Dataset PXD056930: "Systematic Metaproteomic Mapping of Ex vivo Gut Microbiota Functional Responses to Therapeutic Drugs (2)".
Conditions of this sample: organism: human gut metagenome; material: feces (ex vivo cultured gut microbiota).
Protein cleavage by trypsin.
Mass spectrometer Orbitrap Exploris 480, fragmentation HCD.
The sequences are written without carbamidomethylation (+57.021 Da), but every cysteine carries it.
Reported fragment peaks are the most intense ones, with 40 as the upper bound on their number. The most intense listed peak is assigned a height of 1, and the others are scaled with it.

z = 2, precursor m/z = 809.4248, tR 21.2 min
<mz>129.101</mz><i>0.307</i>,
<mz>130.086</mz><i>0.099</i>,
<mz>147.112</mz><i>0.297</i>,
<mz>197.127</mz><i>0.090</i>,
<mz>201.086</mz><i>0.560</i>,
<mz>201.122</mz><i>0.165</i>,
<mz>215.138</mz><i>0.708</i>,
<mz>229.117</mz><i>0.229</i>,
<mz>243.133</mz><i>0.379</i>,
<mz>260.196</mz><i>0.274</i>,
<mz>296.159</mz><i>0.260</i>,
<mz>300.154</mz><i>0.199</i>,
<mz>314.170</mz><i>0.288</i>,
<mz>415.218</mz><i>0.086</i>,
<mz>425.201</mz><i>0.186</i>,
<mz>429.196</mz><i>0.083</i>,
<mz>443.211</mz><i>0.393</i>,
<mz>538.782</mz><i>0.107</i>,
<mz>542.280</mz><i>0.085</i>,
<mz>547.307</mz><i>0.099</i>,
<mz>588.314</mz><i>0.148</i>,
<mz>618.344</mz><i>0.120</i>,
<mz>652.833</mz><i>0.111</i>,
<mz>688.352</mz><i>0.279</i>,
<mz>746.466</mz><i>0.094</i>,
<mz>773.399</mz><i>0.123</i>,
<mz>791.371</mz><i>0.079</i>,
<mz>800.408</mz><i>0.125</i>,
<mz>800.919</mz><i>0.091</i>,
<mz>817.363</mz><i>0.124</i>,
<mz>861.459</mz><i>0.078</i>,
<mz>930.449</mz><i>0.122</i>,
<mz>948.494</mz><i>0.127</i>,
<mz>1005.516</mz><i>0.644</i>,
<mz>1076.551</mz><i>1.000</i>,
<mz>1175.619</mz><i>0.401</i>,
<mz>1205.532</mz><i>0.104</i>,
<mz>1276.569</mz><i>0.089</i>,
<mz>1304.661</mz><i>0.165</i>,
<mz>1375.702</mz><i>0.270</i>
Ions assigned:
y1 +K	147.112
y2 +L	260.196
y5 +SAE	547.307
y6 +A	618.344
y8 +DK	861.459
y9 +S	948.494
y10 +G	1005.516
y11 +A	1076.551
y11++	538.782
y12 +V	1175.619
y12++	588.314
y13 +E	1304.661
y13++	652.833
y14 +A	1375.702
y14++	688.352
b2 +EI	243.133
b3 +A	314.170
b4 +E	443.211
b5 +V	542.280
y1-H2O	129.101
y1-NH3	130.086
b3-H2O	296.159
b4-H2O	425.201
a2	215.138
a4	415.218
parent-H2O++	800.408
internal-AE	201.086
internal-EV-CO	201.122
internal-EV	229.117
internal-AEV	300.154
What it could be:
  EIAEVAGSDKASAELK - 99%
PTMs: none
Elemental formula: C68H116N18O27
Monoisotopic mass: 1616.8257 Da
Mass error: +5.8 ppm
Cleavages seen: 11 of 15
Precursor neutral mass: 1616.835 Da